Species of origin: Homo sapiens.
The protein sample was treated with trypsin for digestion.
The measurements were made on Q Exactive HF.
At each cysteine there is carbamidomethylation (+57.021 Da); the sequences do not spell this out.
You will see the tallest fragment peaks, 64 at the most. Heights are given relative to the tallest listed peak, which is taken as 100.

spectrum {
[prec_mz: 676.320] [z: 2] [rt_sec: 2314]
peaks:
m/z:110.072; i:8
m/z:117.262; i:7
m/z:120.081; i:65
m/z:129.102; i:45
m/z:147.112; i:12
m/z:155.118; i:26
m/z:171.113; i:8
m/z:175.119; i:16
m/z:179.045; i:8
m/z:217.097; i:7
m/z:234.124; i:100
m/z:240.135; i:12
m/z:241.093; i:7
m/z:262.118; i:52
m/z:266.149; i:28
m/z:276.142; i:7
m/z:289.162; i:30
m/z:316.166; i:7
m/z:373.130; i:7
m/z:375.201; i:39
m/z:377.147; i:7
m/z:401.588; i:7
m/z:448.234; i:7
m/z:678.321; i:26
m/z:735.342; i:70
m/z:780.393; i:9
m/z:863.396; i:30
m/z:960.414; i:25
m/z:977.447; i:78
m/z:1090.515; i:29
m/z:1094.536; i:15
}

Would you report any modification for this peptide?
No, none to report.

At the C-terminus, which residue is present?
Arginine, i.e. R.

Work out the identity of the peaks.
* 175.119 = y1
* 289.162 = y2
* 678.321 = y5
* 735.342 = y6
* 863.396 = y7
* 977.447 = y8
* 1090.515 = y9
* 262.118 = b2
* 375.201 = b3
* 960.414 = y8-17
* 234.124 = a2
* 120.081 = F immonium

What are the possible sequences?
NFINQGPYENR
Assignment confidence: strong, 90%
Also possible: none in contention

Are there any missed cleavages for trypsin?
Missed sites: 0.